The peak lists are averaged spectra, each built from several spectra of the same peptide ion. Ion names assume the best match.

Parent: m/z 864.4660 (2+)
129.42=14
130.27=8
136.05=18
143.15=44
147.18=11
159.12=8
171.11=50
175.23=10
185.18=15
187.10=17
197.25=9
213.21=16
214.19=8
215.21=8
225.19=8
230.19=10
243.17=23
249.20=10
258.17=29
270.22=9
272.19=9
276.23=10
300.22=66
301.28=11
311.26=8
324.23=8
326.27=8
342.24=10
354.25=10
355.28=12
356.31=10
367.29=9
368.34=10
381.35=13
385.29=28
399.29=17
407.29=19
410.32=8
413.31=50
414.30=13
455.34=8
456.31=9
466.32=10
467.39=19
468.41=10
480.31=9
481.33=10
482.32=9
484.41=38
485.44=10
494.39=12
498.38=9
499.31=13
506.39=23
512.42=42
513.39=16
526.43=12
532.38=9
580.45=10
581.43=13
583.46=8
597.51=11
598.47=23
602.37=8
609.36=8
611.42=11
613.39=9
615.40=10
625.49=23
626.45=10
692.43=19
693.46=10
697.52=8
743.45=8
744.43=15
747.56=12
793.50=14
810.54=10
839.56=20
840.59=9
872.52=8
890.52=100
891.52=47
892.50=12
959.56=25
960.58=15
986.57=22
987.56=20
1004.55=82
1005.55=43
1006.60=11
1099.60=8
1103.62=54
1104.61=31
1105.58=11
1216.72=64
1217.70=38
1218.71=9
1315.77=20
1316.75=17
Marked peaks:
* 147.18 = y1
* 276.23 = y2
* 407.29 = y3
* 506.39 = y4
* 692.43 = y6
* 793.50 = y7
* 890.52 = y8
* 1004.55 = y9
* 1103.62 = y10
* 1216.72 = y11
* 1315.77 = y12
* 171.11 = b2
* 300.22 = b3
* 413.31 = b4
* 512.42 = b5
* 625.49 = b6
* 258.17 = y2-H2O
* 872.52 = y8-H2O
* 986.57 = y9-H2O
* 494.39 = b5-H2O
* 143.15 = a2
* 272.19 = a3
* 385.29 = a4
* 484.41 = a5
* 597.51 = a6
* 414.30 = b4 M+1
* 513.39 = b5 M+1
* 626.45 = b6 M+1
* 693.46 = y6 M+1
* 891.52 = y8 M+1
* 1005.55 = y9 M+1
* 1104.61 = y10 M+1
* 1217.70 = y11 M+1
* 1316.75 = y12 M+1
First choice: GLELVLVNPTGEVMEK
Probability: 99%
Modified residues: none
Chemical formula: C76H130N18O25S
Bonds covered: 13 of 15

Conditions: Sampled organism(s): Zea mays. Fragmentation technique: HCD. Low-resolution MS/MS; allow 0.5 m/z on fragment masses.